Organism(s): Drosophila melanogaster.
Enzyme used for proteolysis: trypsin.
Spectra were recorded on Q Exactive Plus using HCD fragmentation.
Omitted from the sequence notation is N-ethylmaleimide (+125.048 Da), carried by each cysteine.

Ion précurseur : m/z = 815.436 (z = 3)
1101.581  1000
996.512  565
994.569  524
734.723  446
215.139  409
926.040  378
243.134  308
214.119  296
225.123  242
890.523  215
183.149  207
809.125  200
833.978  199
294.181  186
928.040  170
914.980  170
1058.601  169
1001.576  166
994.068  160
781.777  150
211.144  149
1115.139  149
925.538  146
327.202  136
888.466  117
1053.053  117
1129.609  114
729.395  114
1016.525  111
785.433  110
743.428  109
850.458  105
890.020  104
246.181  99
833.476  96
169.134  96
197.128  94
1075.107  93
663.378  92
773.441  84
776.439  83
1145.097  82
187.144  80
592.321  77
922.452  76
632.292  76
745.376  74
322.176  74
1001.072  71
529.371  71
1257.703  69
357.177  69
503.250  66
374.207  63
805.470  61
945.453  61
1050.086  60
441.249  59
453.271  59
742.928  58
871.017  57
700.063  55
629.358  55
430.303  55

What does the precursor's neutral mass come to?
A neutral mass of 2443.286 Da follows from (m/z − 1.00728) × 3.

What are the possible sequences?
- (+42.01)-LSPIYEELAEKLQDEDVAIVK (very likely)

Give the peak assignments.
246.181 y2, 430.303 y4, 529.371 y5, 773.441 y7, 888.466 y8, 1016.525 y9, 1129.609 y10, 1257.703 y11, 629.358 y11²⁺, 729.395 y13²⁺, 850.458 y15²⁺, 914.980 y16²⁺, 996.512 y17²⁺, 1053.053 y18²⁺, 1101.581 y19²⁺, 734.723 y19³⁺, 1145.097 y20²⁺, 243.134 b2, 453.271 b4, 745.376 b6, 225.123 b2-H2O, 322.176 b3-H2O, 215.139 a2, 183.149 int. PI-CO, 211.144 int. PI, 357.177 int. LQD, 374.207 int. PIY, 503.250 int. PIYE, 632.292 int. PIYEE